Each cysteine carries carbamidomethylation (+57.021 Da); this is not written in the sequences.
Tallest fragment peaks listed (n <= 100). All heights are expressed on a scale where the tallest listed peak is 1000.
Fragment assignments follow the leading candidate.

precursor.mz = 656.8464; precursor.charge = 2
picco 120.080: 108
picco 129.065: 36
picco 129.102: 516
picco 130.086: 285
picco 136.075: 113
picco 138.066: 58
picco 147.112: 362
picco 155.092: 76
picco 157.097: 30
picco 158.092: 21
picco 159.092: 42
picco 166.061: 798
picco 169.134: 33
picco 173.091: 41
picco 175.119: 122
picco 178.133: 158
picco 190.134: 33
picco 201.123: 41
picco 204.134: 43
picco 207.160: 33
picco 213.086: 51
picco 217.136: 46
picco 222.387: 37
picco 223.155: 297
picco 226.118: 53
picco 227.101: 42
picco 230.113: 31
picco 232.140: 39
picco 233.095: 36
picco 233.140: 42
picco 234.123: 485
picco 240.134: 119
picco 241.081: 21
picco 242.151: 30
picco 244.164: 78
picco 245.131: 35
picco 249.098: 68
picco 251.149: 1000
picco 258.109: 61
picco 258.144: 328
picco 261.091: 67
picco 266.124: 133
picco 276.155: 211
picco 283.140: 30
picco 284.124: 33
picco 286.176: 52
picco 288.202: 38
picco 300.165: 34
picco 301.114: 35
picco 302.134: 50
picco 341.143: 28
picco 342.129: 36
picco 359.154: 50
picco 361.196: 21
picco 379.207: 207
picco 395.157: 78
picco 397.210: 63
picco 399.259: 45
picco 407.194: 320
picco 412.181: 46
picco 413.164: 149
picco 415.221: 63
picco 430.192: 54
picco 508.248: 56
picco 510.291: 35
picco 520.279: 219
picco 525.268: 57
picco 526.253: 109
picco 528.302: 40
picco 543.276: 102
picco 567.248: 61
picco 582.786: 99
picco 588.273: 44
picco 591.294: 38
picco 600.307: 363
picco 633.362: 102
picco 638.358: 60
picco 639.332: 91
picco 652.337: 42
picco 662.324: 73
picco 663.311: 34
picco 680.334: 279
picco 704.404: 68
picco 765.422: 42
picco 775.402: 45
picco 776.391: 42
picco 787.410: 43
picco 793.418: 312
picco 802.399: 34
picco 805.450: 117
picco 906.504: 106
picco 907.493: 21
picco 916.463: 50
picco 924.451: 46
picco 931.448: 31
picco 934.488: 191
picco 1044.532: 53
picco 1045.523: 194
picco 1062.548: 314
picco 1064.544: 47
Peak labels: 147.112 -> y(1), 276.155 -> y(2), 407.194 -> y(3), 520.279 -> y(4), 633.362 -> y(5), 704.404 -> y(6), 805.450 -> y(7), 934.488 -> y(8), 1062.548 -> y(9), 600.307 -> y(10)^2, 251.149 -> b(2), 379.207 -> b(3), 508.248 -> b(4), 680.334 -> b(6), 793.418 -> b(7), 397.210 -> b(7)^2, 906.504 -> b(8), 129.102 -> y(1)-H2O, 130.086 -> y(1)-NH3, 258.144 -> y(2)-H2O, 1044.532 -> y(9)-H2O, 1045.523 -> y(9)-NH3, 233.140 -> b(2)-H2O, 361.196 -> b(3)-H2O, 662.324 -> b(6)-H2O, 663.311 -> b(6)-NH3, 775.402 -> b(7)-H2O, 776.391 -> b(7)-NH3, 223.155 -> a(2), 652.337 -> a(6), 765.422 -> a(7), 173.091 -> internal-TA, 217.136 -> internal-LM-CO, 230.113 -> internal-QE-CO, 233.095 -> internal-ME-CO, 245.131 -> internal-LM, 258.109 -> internal-QE, 261.091 -> internal-ME, 266.124 -> internal-HQ, 284.124 -> internal-ETA-H2O, 286.176 -> internal-TAL, 302.134 -> internal-ETA, 341.143 -> internal-QET-H2O, 359.154 -> internal-QET, 399.259 -> internal-TALL, 430.192 -> internal-QETA
Peptide: IHQETALLMEK, probability 99%
Chemical formula: C57H97N15O18S
Theoretical neutral mass: 1311.6857 Da
Bonds covered: 10 of 10
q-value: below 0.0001
Protein's organism: Mus musculus
Residues the ladder does not order: none

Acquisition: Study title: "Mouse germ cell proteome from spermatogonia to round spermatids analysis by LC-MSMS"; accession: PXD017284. Sampled organism(s): Mus musculus. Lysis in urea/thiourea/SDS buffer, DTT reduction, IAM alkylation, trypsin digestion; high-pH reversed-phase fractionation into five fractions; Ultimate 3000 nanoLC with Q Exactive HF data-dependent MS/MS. The sample: material: male germ cells; fraction: fraction 1. Proteins were digested with trypsin. How were the spectra acquired? On Q Exactive HF, using HCD.